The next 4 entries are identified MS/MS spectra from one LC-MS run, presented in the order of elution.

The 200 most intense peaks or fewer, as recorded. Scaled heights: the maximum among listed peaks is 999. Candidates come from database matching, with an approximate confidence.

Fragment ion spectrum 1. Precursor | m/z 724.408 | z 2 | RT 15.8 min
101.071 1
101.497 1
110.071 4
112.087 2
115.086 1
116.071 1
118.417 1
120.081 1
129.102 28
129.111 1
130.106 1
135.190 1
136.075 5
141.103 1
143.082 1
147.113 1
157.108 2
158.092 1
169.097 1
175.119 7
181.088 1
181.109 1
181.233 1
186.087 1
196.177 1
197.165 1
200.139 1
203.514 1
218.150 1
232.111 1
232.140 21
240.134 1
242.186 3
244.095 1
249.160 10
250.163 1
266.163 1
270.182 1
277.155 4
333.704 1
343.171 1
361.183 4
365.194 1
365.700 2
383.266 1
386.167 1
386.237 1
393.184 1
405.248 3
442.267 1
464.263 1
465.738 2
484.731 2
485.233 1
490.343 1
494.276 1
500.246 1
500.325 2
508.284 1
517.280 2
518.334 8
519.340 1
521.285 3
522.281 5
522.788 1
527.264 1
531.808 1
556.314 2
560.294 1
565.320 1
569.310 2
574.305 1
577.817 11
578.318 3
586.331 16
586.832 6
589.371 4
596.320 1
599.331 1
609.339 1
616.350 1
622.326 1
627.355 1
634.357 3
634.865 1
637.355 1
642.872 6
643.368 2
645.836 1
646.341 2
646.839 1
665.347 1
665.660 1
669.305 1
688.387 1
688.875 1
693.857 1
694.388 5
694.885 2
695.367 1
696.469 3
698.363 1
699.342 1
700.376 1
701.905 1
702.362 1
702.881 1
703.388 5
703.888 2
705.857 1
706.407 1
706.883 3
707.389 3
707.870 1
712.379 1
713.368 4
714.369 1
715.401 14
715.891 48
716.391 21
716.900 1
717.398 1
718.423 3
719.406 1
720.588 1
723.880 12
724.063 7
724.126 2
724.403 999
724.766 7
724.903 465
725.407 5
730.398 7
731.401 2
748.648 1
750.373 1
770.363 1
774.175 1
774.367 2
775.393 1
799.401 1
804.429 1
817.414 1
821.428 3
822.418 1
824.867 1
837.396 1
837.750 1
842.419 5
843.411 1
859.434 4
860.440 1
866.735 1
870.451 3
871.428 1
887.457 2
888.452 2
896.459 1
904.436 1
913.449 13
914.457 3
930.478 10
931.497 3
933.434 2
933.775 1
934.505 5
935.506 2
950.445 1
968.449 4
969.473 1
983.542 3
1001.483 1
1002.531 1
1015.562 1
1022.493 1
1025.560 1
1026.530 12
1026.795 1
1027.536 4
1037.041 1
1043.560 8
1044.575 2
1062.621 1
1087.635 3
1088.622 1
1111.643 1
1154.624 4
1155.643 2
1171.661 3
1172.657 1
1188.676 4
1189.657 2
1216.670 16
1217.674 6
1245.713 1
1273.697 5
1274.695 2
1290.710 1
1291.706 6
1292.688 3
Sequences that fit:
1. YLKLAENVREGR [99%]
Elemental formula: C63H106N20O19; Intensity explained: 89%; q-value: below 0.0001
Peak identities:
  724.403 precursor++
  724.903 precursor++ M+1
  715.891 precursor-NH3++
  232.140 y2+
  716.391 precursor-NH3++ M+1
  586.331 y10++
  1216.670 b10+
  715.401 precursor-H2O++
  913.449 y8-NH3+
  1026.530 y9-NH3+
  577.817 y10-NH3++
  930.478 y8+
  249.160 a2+
  1043.560 y9+
  518.334 b4+
  730.398 y6+
  175.119 y1+
  586.832 y10++ M+1
  1217.674 b10+ M+1
  642.872 y11++
  136.075 immonium Y
  522.281 y9++
  1273.697 b11+
  842.419 y7-NH3+
  725.407 precursor++ M+2
  859.434 y7+
  1154.624 y10-NH3+
  1188.676 a10+
  589.371 b5+
  1027.536 y9-NH3+ M+1
  277.155 b2+
  713.368 y6-NH3+
  361.183 y3+
  405.248 b3+
  578.318 y10-NH3++ M+1
  634.357 y11-NH3++
  718.423 b6+
  1087.635 b9+
  1171.661 y10+
  242.186 internal LK
  914.457 y8-NH3+ M+1
  365.700 y6++
  643.368 y11++ M+1
  112.087 immonium R-NH3
  1274.695 b11+ M+1
  500.325 b4-H2O+
  465.738 y8++
  517.280 y4+
  731.401 y6+ M+1
  157.108 y1-H2O+
  519.340 b4+ M+1
  716.900 precursor-NH3++ M+2
  442.267 internal KLAE
  522.788 y9++ M+1
  860.440 y7+ M+1
  599.331 y5-NH3+
  616.350 y5+
  1172.657 y10+ M+1
  714.369 y6-NH3+ M+1
  250.163 a2+ M+1
  1025.560 y9-H2O+
  637.355 b11++
  712.379 y6-H2O+
  717.398 precursor-NH3++ M+3
  343.171 y3-H2O+
  158.092 y1-NH3+
  244.095 internal EN
Probably mixed in: AANEKLAQQYGVR, charge 2, m/z 724.39; its peaks: b2+ 143.082, b4+ 386.167, y4+ 494.276, y7+ 821.428, y8+ 934.505

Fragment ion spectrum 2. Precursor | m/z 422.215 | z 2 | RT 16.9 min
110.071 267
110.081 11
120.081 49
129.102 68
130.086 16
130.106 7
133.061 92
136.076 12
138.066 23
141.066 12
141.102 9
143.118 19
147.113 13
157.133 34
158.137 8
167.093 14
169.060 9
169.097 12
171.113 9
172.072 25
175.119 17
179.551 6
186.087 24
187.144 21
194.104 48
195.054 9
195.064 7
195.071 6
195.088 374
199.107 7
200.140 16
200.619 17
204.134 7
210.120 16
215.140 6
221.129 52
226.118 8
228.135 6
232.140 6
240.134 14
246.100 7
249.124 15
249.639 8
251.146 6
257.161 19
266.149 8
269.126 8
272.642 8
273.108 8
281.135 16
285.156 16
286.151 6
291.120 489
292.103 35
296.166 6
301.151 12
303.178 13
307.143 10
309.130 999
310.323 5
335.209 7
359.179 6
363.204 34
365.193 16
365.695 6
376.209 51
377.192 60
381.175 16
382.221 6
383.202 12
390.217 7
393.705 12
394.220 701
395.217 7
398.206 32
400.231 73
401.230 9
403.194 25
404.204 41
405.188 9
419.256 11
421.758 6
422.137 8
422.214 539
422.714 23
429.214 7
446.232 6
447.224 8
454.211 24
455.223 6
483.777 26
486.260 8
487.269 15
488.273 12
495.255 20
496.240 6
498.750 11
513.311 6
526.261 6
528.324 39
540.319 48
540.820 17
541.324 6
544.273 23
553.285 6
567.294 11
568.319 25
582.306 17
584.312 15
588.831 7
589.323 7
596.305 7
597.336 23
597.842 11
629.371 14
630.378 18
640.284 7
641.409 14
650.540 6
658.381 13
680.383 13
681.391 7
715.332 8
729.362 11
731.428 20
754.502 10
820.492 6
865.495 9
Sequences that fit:
1. GGFKFCGK [90%]
Elemental formula: C39H58N10O9S; Intensity explained: 15%; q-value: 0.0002
Peak identities:
  422.214 precursor++
  129.102 y1-H2O+
  120.081 immonium F
  454.211 y4+
  422.714 precursor++ M+1
  582.306 y5+
  365.193 y6++
  130.086 y1-NH3+
  147.113 y1+
  393.705 y7++
  729.362 y6+
  307.143 y3+
  640.284 b6+
  204.134 y2+
  390.217 b4+
  130.106 y1-H2O+ M+1
  365.695 y6++ M+1
Probably mixed in: TFTPPPAN, charge 2, m/z 422.71; its peaks: y1+ 133.061, b2+ 249.124, y3+ 301.151, y4+ 398.206, b4+ 447.224, y5+ 495.255, b5+ 544.273, y6+ 596.305

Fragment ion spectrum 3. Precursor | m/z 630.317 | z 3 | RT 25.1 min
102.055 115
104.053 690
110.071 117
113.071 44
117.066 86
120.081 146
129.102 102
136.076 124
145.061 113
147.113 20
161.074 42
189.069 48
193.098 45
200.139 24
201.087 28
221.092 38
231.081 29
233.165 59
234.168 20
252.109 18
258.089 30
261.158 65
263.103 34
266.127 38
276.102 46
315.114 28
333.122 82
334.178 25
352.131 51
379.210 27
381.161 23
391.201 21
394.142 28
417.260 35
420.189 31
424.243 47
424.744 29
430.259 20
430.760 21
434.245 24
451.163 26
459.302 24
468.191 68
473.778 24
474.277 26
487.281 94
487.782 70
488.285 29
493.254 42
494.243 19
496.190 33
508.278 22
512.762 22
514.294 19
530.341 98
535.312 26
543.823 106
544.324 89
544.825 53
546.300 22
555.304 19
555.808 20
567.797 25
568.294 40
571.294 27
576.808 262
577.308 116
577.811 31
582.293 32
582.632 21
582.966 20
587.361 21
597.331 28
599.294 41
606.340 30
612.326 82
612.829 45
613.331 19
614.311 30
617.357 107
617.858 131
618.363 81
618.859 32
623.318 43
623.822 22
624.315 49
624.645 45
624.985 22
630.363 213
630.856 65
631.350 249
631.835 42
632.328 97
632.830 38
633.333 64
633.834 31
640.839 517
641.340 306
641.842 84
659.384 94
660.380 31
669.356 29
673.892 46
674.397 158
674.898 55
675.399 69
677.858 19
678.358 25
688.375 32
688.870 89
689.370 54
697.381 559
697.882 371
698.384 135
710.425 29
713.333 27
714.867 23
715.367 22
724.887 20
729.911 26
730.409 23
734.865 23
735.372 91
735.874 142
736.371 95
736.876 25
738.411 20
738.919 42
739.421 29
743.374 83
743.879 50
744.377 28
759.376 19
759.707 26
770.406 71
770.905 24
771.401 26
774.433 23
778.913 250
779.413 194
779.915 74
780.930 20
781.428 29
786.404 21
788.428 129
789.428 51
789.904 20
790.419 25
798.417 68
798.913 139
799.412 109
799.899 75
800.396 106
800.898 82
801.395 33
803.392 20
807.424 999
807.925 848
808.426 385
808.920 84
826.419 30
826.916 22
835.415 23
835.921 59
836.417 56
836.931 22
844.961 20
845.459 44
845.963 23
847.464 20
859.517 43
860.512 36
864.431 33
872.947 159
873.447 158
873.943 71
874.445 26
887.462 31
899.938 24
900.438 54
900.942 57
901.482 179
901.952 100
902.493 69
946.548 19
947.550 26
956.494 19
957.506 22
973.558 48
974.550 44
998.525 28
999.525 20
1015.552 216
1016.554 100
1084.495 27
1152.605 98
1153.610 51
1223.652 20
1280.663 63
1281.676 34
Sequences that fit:
1. SGMGYLGAHNLEELRNK [99%]
Elemental formula: C80H129N25O26S; Intensity explained: 63%; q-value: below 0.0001
Peak identities:
  807.424 y14++
  807.925 y14++ M+1
  104.053 immonium M
  697.381 y12++
  640.839 y11++
  808.426 y14++ M+2
  697.882 y12++ M+1
  641.340 y11++ M+1
  576.808 y9++
  778.913 y13++
  1015.552 y8+
  779.413 y13++ M+1
  872.947 y15++
  873.447 y15++ M+1
  798.913 y14-NH3++
  698.384 y12++ M+2
  788.428 y6+
  136.076 immonium Y
  110.071 immonium H
  577.308 y9++ M+1
  102.055 immonium E
  145.061 b2+
  799.412 y14-NH3++ M+1
  129.102 y1-H2O+
  1016.554 y8+ M+1
  1152.605 y9+
  530.341 y4+
  632.328 y11-NH3++
  659.384 y5+
  688.870 y12-NH3++
  117.066 a2+
  808.920 y14++ M+3
  641.842 y11++ M+2
  333.122 b4+
  612.326 y10++
  779.915 y13++ M+2
  873.943 y15++ M+2
  468.191 a5+
  798.417 y14-H2O++
  261.158 y2+
  1280.663 y11+
  689.370 y12-NH3++ M+1
  1153.610 y9+ M+1
  352.131 internal MGY
  789.428 y6+ M+1
  624.315 precursor-H2O+++
  189.069 internal GM
  276.102 b3+
  612.829 y10++ M+1
  193.098 internal GY-CO
  624.645 precursor-H2O+++ M+1
  161.074 internal GM-CO
  568.294 y9-NH3++
  632.830 y11-NH3++ M+1
  221.092 internal GY
  266.127 internal GAH
  417.260 y3+
  1281.676 y11+ M+1
  864.431 y15-NH3++
  496.190 b5+
  688.375 y12-H2O++
  577.811 y9++ M+2
  258.089 b3-H2O+
  315.114 b4-H2O+
  998.525 y8-NH3+
  379.210 internal LGAH
  1084.495 b11-NH3+
  874.445 y15++ M+3
  334.178 internal GYL
  624.985 precursor-H2O+++ M+2
  508.278 y8++
  999.525 y8-NH3+ M+1
  1223.652 y10+
  147.113 y1+
  613.331 y10++ M+2
  252.109 internal HN
Probably mixed in: KGQVTPVHVYTSGDEAELFLNGKSQGVRK, charge 5, m/z 629.74; its peaks: y4+ 459.302, b5+ 514.294, y5+ 587.361, y6+ 674.397, b9+ 946.548, y9+ 973.558

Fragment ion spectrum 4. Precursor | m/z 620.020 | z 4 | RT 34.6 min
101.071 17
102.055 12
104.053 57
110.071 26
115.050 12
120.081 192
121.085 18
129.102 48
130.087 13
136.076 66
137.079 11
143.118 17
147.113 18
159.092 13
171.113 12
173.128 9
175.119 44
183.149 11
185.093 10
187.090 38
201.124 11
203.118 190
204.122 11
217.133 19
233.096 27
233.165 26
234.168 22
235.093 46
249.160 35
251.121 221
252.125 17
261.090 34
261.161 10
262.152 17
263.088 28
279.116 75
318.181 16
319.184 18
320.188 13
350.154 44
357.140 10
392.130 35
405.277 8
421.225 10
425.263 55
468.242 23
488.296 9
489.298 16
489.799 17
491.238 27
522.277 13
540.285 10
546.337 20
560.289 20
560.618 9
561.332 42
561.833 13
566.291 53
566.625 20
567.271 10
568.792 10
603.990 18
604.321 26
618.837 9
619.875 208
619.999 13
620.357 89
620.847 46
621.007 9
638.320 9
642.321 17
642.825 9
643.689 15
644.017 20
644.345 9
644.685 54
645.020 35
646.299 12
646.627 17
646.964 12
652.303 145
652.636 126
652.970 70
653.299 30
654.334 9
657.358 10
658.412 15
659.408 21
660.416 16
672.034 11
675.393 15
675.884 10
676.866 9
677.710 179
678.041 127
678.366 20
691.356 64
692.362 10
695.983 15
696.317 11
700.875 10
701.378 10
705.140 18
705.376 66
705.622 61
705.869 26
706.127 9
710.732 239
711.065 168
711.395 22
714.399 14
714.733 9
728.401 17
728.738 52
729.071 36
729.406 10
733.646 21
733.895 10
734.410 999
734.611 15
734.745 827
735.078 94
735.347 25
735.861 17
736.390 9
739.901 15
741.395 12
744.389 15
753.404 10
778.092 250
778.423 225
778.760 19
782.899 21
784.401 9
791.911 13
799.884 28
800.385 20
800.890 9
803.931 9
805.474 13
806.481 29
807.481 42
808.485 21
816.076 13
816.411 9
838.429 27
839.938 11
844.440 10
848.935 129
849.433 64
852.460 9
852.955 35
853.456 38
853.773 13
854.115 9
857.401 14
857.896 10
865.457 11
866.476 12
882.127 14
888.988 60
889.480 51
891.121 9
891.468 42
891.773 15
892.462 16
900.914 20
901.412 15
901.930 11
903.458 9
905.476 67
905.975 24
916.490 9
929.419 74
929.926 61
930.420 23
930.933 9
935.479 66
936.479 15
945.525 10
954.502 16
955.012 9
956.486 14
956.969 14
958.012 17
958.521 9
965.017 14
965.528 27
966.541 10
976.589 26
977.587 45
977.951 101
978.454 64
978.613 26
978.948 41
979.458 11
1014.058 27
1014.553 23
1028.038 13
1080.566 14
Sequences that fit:
1. MMEMPGSDEWFMRQAMKESR [99%]
Elemental formula: C103H161N29O32S5; Intensity explained: 16%; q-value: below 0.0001
Peak identities:
  120.081 immonium F
  652.303 y16+++
  652.636 y16+++ M+1
  977.951 y16++
  929.419 y15++
  652.970 y16+++ M+2
  978.454 y16++ M+1
  929.926 y15++ M+1
  104.053 immonium M
  235.093 a2+
  175.119 y1+
  978.948 y16++ M+2
  392.130 b3+
  653.299 y16+++ M+3
  799.884 y12++
  263.088 b2+
  930.420 y15++ M+2
  800.385 y12++ M+1
  900.914 y14++
  121.085 immonium F M+1
  642.321 y10++
  101.071 immonium Q
  262.152 y2+
  695.983 y17+++
  901.412 y14++ M+1
  857.401 y13++
  159.092 immonium W
  102.055 immonium E
  696.317 y17+++ M+1
  979.458 y16++ M+3
  857.896 y13++ M+1
  568.792 y9++
  642.825 y10++ M+1
  800.890 y12++ M+2
Probably mixed in: HGAGKIPFVRMEASTNLIGGQPFSIANMR, charge 5, m/z 620.73; its peaks: y4+ 491.238, y5+ 604.321, y6+ 691.356, y7+ 838.429, y8+ 935.479

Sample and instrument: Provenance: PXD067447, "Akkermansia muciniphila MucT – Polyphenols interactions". Sampled organism(s): Akkermansia muciniphila ATCC BAA-835. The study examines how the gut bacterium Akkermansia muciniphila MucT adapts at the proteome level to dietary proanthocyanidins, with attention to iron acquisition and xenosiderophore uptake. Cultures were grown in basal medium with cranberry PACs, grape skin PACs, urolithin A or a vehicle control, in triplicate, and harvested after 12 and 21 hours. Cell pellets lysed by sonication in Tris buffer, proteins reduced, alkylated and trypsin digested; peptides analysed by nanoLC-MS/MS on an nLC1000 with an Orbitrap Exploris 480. The sample: strain: MucT (ATCC BAA-835); material: cells; medium: basal medium; treatment: vehicle control; time: 12 h. Enzyme used for proteolysis: trypsin. Fragmentation was carried out by HCD, with Orbitrap Exploris 480 as the instrument.